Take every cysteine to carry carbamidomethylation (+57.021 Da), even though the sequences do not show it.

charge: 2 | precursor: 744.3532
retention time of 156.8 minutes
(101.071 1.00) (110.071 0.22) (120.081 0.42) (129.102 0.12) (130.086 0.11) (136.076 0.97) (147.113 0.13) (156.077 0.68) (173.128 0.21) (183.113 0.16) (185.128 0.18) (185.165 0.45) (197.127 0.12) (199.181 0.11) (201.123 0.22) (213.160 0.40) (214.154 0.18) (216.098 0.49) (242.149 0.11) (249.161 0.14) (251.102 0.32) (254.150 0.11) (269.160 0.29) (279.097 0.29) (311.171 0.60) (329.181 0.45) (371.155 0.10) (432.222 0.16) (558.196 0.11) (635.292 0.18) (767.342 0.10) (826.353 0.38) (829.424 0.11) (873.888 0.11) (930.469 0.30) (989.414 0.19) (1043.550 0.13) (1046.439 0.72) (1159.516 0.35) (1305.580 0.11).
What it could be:
1. ISQLGYSCFYIH | 99%
Mods: only the fixed ones | Elemental formula: C69H98N16O19S | Theoretical neutral mass: 1486.6915 Da | Bonds covered: 8 of 11 | Protein: Probable ATP-dependent RNA helicase DDX6 (DDX6, P26196) | Species: Homo sapiens | Precursor neutral mass: 1486.692 Da | Stretches of unproven order: I1-S2, S7-F9
Assignments:
y1	156.08
y2	269.16
y3	432.22
y6	826.35
y7	989.41
y8	1046.44
y9	1159.52
b2	201.12
b3	329.18
y10-18^2	635.29
b2-18	183.11
b3-18	311.17
a2	173.13
int(QL-28)	214.15
int(SQ)	216.10
int(QL)	242.15
int(YS)	251.10
imm. Q	101.07
imm. H	110.07
imm. F	120.08
imm. Y	136.08

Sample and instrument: The biological material was derived from Homo sapiens. Recorded for this sample: material: prostate tissue (FFPE); method: Super-SILAC spike-in, Q Exactive; extract: whole cell protein extract, FASP, SAX fractionated. The technique used to fragment the peptides was HCD.